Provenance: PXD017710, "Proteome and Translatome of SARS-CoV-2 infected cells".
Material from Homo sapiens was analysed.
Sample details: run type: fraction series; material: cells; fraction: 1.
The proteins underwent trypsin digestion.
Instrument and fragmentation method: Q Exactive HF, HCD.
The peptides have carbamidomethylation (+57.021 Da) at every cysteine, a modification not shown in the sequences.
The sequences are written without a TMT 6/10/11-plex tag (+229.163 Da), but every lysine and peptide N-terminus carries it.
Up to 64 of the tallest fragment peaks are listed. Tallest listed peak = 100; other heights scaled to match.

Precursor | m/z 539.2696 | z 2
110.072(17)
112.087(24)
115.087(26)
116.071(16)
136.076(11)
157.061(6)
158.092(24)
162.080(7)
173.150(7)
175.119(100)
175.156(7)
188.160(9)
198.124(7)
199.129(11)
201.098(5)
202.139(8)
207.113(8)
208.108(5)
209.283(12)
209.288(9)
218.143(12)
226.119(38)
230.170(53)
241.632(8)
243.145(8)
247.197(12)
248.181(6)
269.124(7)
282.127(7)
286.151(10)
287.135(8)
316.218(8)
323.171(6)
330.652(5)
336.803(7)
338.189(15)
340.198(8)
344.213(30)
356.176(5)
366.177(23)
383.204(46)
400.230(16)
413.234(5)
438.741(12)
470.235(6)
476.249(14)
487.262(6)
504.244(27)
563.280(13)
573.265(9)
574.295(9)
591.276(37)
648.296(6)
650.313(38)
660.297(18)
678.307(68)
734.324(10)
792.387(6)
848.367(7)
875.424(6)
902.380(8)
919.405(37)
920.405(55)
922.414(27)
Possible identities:
1. NCSSPQR (almost certain)
PTMs: only the fixed ones
Chemical formula: C39[13C]4H73N14[15N]O15S
Calculated monoisotopic mass: 1076.5236 Da
Bond coverage: 5 of 6
Protein match: Myosin light chain kinase, smooth muscle (MYLK, Q15746)
Location: 296-302
Taxon: Homo sapiens
Annotated peaks: 175.12 [y1], 400.23 [y3], 487.26 [y4], 574.30 [y5], 734.32 [y6], 344.21 [b1], 504.24 [b2], 591.28 [b3], 678.31 [b4], 158.09 [y1-NH3], 286.15 [y2-NH3], 383.20 [y3-NH3], 470.24 [y4-NH3], 573.27 [b3-H2O], 660.30 [b4-H2O], 316.22 [a1], 476.25 [a2], 563.28 [a3], 650.31 [a4], 198.12 [int PQ-CO], 226.12 [int PQ], 112.09 [imm(R-NH3)], 230.17 [whole tag]